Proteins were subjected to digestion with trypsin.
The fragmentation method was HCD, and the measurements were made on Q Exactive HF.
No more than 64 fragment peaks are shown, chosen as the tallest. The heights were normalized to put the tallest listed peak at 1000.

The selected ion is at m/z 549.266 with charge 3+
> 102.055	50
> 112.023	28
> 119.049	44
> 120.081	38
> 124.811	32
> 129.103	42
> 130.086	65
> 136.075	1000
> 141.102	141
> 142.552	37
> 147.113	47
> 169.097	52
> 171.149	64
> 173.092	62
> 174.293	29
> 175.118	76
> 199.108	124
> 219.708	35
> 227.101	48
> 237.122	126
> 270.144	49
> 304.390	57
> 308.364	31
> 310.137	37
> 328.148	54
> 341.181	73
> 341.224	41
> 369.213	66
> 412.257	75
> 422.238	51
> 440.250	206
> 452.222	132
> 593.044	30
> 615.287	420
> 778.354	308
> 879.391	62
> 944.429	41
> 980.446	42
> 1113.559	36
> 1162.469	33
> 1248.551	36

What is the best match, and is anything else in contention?
APTAVPETTYYNYR
Assignment confidence: 99%
Alternative assignments: n/a

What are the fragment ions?
E immonium 102.055 | Y immonium 136.075 | a2 141.102 | b2 169.097 | internal TA 173.092 | y1 175.118 | internal PT 199.108 | internal PE 227.101 | b3 270.144 | internal PET-H2O 310.137 | internal PET 328.148 | b4 341.181 | internal PTAV 369.213 | a5 412.257 | b5-H2O 422.238 | b5 440.250 | y3 452.222 | y4 615.287 | y5 778.354 | y6 879.391 | y7 980.446

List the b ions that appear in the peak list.
b2, b3, b4 and b5.

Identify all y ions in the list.
y1, y3, y4, y5, y6 and y7.

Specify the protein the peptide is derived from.
Uncharacterized protein (PCOR1329_LOCUS52153, A0ABN9UY06, Prorocentrum cordatum), residues 107 to 120 (other genes whose proteins hold it: 2).